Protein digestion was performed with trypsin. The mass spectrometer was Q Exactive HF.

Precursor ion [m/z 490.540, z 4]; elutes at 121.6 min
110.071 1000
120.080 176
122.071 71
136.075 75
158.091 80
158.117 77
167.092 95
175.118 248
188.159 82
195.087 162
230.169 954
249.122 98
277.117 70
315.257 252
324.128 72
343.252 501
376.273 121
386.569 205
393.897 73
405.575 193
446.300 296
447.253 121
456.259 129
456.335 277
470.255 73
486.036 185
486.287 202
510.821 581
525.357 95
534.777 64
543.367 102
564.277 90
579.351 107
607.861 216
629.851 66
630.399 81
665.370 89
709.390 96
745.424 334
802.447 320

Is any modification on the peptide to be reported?
Affirmative: a TMT 6/10/11-plex tag on the N-terminus and a TMT 6/10/11-plex tag on K12.

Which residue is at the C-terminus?
Arginine, R.

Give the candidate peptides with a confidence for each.
(+229.16)-LISSDGHEFIVK(+229.16)R
Assignment confidence: firm

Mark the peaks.
110.071 is Imm-H, 120.080 is Imm-F, 158.091 is y(1)-NH3, 167.092 is internal GH-CO, 175.118 is y(1), 195.087 is internal GH, 230.169 is tag ion, 249.122 is internal EF-CO, 277.117 is internal EF, 315.257 is a(1), 324.128 is internal GHE, 343.252 is b(1), 386.569 is y(7)^3, 405.575 is y(8)^3, 446.300 is y(5)^2, 456.335 is b(2), 470.255 is b(7)^2, 486.036 is prec-H2O^4, 486.287 is prec-H2O^4 iso1, 510.821 is y(6)^2, 525.357 is b(3)-H2O, 534.777 is b(8)^2, 543.367 is b(3), 579.351 is y(7)^2, 607.861 is y(8)^2, 630.399 is b(4), 665.370 is y(9)^2, 745.424 is b(5), 802.447 is b(6)

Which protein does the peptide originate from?
Elongin-C (Eloc, P83940, Mus musculus), residues 21 to 33; it is shared, with other genes numbering 7.

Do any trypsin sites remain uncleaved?
1 skipped, after K12.

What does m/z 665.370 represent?
m/z: 665.370 | Ion: y(9)^2 | Description: the last 9 residues (DGHEFIVKR), charge 2+